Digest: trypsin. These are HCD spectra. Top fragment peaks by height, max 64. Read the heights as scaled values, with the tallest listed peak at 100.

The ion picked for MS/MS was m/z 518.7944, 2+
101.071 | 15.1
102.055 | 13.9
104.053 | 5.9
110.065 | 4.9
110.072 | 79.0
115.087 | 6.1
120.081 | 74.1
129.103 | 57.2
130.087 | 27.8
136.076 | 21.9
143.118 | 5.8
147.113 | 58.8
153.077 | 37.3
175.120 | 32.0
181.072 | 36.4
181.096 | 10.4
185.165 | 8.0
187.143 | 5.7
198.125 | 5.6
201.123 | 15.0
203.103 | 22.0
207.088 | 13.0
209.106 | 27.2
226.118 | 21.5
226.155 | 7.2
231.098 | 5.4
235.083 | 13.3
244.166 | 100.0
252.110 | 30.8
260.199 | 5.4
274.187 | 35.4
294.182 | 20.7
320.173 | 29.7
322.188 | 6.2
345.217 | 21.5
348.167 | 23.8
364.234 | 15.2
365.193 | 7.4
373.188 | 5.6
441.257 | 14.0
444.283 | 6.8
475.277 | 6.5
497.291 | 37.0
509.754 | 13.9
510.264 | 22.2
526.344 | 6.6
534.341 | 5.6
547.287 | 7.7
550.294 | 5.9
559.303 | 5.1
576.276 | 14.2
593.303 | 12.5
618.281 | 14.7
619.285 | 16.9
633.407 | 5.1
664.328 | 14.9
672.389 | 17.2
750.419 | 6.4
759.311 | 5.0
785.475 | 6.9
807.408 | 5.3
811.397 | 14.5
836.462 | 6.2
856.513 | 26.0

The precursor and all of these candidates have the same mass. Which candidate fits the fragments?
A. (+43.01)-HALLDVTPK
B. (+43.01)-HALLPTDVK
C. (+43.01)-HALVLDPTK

A fits best.

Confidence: 0.99
Assigned peaks:
| m/z | ion |
|---|---|
| 110.07 | imm H |
| 129.10 | y1-H2O+ |
| 130.09 | y1-NH3+ |
| 147.11 | y1+ |
| 153.08 | a1+ |
| 181.07 | b1+ |
| 226.16 | y2-H2O+ |
| 244.17 | y2+ |
| 252.11 | b2+ |
| 345.22 | y3+ |
| 365.19 | b3+ |
| 444.28 | y4+ |
| 559.30 | y5+ |
| 593.30 | b5+ |
| 672.39 | y6+ |
| 785.48 | y7+ |
| 856.51 | y8+ |